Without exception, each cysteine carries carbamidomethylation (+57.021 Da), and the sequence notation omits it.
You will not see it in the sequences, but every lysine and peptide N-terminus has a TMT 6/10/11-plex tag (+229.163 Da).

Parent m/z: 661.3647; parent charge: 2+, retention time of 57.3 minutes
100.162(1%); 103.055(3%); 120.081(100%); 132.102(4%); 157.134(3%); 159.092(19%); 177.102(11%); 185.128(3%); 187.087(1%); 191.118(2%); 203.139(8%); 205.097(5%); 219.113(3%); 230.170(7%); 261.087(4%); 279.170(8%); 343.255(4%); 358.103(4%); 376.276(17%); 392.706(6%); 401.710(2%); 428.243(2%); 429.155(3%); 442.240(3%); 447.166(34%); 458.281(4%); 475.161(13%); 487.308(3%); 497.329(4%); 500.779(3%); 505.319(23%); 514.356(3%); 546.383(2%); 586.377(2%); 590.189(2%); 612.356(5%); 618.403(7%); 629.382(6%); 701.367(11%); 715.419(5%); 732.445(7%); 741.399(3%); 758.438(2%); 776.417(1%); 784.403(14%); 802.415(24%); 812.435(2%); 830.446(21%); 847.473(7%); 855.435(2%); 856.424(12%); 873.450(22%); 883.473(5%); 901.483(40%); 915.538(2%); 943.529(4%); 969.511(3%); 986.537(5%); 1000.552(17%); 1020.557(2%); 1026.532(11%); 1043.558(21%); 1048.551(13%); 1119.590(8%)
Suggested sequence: LDQDTVFALA
ID confidence: high
Modifications: only the fixed ones | Elemental formula: C57[13C]4H97N12[15N]O19 | Calculated mass: 1320.7128 Da | Mass error: +1.5 ppm | Matched intensity: 41% | Bonds covered: 7 of 9 | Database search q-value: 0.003 | Measured neutral mass: 1320.715 Da | Order not shown by the fragments: Q3-D4, L9-A10
Ions assigned:
imm(F) 120.081
y2-H2O 185.128
y2 203.139
whole tag 230.170
b1 343.255
b2 458.281
b4 701.367
b5-H2O 784.403
b5 802.415
b6-H2O 883.473
b6 901.483
a7 1020.557
b7 1048.551
b8 1119.590

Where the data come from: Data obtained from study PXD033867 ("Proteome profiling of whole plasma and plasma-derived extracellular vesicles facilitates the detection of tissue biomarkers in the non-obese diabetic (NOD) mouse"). The sample analysed here came from Mus musculus. Protein digestion was performed with trypsin. Acquisition details: instrument Q Exactive HF, fragmentation HCD.